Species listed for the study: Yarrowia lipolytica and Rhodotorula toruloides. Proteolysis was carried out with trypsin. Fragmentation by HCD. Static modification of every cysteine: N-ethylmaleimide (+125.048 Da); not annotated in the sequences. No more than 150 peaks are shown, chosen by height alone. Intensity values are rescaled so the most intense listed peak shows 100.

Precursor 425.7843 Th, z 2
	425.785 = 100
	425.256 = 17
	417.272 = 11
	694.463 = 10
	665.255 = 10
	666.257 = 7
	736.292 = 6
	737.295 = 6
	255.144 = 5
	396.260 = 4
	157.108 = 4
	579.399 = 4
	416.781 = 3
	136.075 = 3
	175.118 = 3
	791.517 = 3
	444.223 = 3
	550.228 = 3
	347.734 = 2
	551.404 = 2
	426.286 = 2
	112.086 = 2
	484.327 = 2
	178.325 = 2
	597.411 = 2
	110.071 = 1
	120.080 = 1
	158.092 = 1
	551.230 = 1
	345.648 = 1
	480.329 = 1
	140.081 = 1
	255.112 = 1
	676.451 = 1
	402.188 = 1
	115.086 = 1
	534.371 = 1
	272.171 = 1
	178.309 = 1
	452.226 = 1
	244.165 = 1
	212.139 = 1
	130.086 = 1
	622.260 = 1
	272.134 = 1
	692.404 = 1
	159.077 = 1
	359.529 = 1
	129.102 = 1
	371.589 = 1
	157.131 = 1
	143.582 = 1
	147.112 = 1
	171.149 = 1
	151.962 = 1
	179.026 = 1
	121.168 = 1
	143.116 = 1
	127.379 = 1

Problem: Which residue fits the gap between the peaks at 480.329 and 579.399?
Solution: Gap: 99.070 | Match: valine (V) | Residue mass: 99.068

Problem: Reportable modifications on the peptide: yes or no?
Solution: None.

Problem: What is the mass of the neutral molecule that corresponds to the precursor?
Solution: Evaluating 2 × (m/z − 1.00728) gives 849.554 Da.

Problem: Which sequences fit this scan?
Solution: RPLLVPR (99%)

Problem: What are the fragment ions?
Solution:
175.12  y1 +R
272.17  y2 +P
484.33  y4 +LV
597.41  y5 +L
694.46  y6 +P
347.73  y6^2+
480.33  b4
579.40  b5 +V
676.45  b6 +P
157.11  y1-H2O
158.09  y1-NH3
255.14  y2-NH3
551.40  a5
416.78  parent-H2O^2+
417.27  parent-NH3^2+
425.79  parent^2+
112.09  immonium R-NH3
426.29  parent^2+ isotope